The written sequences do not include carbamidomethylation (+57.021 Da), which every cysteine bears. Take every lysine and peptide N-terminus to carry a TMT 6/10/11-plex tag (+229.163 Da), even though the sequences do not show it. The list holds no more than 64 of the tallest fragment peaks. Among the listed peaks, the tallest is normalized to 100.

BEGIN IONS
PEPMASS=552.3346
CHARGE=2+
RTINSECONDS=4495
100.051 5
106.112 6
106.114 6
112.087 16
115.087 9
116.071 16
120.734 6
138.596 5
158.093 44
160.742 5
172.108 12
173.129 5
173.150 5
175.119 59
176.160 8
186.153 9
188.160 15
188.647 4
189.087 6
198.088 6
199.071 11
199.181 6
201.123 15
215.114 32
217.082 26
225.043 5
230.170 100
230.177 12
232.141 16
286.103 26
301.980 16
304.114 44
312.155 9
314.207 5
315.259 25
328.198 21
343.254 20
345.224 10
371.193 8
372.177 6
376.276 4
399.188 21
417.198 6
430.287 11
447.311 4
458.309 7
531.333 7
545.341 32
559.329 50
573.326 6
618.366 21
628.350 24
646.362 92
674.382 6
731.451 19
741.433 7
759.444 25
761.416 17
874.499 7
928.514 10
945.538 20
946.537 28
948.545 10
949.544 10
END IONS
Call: LSESLLGR (99%)
Modified residues: only the fixed ones
Formula: C45[13C]4H87N12[15N]O15
Calculated mass: 1102.6549 Da
Bond coverage: 7 of 7
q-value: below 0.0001
Protein match: tRNA-dihydrouridine(47) synthase [NAD(P)(+)] (Dus3, Q8MRT5)
Location: 581-588
Organism: Drosophila melanogaster
Observed mass: 1102.655 Da
Stretches of unproven order: none
Identified fragments: {"112.09": "immonium R-NH3", "158.09": "y1-NH3", "173.13": "int SL-CO", "175.12": "y1", "189.09": "int SE-CO", "199.07": "int SE-H2O", "201.12": "int SL", "215.11": "y2-NH3", "217.08": "int SE", "230.17": "whole tag", "232.14": "y2", "286.10": "int SES-H2O", "304.11": "int SES", "314.21": "int SLL", "315.26": "a1", "328.20": "y3-NH3", "343.25": "b1", "345.22": "y3", "417.20": "int SESL", "430.29": "b2", "458.31": "y4", "531.33": "a3", "545.34": "y5", "559.33": "b3", "618.37": "a4", "628.35": "b4-H2O", "646.36": "b4", "674.38": "y6", "731.45": "a5", "741.43": "b5-H2O", "759.44": "b5", "761.42": "y7"}

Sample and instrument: The biological source of the sample is Drosophila melanogaster. The proteins had been digested by trypsin. Dissociation method: HCD.